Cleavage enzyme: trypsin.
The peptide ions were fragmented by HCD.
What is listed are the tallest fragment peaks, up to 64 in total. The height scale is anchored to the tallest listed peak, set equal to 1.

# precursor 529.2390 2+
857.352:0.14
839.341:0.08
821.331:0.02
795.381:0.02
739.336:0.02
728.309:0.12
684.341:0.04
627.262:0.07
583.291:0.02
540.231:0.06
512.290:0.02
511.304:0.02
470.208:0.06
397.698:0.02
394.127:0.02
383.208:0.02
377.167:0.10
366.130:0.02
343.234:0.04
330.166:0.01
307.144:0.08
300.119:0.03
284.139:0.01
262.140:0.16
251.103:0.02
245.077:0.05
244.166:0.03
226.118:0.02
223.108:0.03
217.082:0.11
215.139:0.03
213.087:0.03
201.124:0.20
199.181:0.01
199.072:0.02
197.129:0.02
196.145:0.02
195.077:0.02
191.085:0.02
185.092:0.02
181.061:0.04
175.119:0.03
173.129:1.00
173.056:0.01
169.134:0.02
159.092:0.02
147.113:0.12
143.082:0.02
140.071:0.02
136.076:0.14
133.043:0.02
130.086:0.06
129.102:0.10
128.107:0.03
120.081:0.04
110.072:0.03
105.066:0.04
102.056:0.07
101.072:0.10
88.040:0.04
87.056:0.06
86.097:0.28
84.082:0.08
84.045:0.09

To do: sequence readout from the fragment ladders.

The neutral mass is 1056.463 Da for the 2+ precursor at m/z 529.2390.

Starting from water plus a proton (19.018), the y series reads from the C-terminus:
y1 147.113: +128.095 = K
y2 262.140: +115.027 = D
y3 377.167: +115.027 = D
y4 540.231: +163.064 = Y
y5 627.262: +87.031 = S
y6 728.309: +101.047 = T
y7 857.352: +129.043 = E
Interval from the last y ion to the full peptide (MH+): 200.12 = maybe L/I + S, or T + V; order not shown

The b ladder begins at 1.007 (a proton) and is read from the N-terminus:
b2 201.124: +200.117 = maybe L/I + S, or T + V; order not shown
b3 330.166: +129.042 = E

Together the steps give [200.117 Da]ETSYDDK, with each open stretch written as its mass.

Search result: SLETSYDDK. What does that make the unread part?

SL accounts for the 200.117 gap (calc. 200.116).
Its calculated mass is 1056.461 Da, and the precursor gives 1056.463.

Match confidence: 0.99
Fragment assignments:
173.129 → a2
86.097 → immonium L/I
201.124 → b2
262.140 → y2
857.352 → y7
136.076 → immonium Y
728.309 → y6
147.113 → y1
129.102 → y1-H2O
377.167 → y3
84.045 → immonium E-H2O
84.082 → immonium K-NH3
839.341 → y7-H2O
627.262 → y5
102.056 → immonium E
130.086 → y1-NH3
540.231 → y4
88.040 → immonium D
223.108 → internal SY-CO
394.127 → internal YDD
366.130 → internal SYD
251.103 → internal SY
330.166 → b3